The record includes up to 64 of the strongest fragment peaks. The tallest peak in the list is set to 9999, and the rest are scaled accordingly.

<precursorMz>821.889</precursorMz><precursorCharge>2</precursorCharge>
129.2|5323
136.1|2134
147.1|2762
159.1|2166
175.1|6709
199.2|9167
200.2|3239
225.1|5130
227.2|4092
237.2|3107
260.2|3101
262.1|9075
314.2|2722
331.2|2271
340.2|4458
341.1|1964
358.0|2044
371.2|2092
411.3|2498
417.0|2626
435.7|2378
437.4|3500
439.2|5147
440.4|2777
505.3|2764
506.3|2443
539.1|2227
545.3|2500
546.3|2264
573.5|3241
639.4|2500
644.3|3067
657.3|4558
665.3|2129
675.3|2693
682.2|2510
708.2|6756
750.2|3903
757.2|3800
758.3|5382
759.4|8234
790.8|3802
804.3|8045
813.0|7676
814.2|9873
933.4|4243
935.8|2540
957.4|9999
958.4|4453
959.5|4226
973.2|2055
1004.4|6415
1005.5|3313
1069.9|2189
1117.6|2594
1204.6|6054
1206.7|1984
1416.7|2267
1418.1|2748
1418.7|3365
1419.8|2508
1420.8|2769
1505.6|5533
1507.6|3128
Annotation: y1 at 175.1; b2 at 225.1; y2 at 262.1; b3 at 340.2; a4 at 411.3; b4 at 439.2; y4 at 506.3; b6 at 639.4; prec-H2O^2 at 813.0; y8 at 933.4; y9 at 1004.4; y9 13C at 1005.5; y10 at 1117.6; y11 at 1204.6; y13 at 1418.7; y13 13C at 1419.8; y14 at 1505.6
Best match: HSDVSLANAELEDSR
Probability correct: 0.99
Alternative assignments: none close
Modified residues: none; Matched intensity: 31%; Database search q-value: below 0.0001; Measured neutral mass: 1641.763 Da; Order not fixed by the main ion series: N8-L11, E12-D13

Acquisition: organism=Mus musculus. Sample details: strain: Swiss; material: brain synaptic membrane fraction; time: postnatal day 15; extract: immunoprecipitation, on-bead tryptic digest. The peptides come from proteins digested with trypsin. The instrument was Orbitrap Fusion Lumos, and the fragmentation method was HCD. Expect fragment mass errors of up to 0.5 m/z.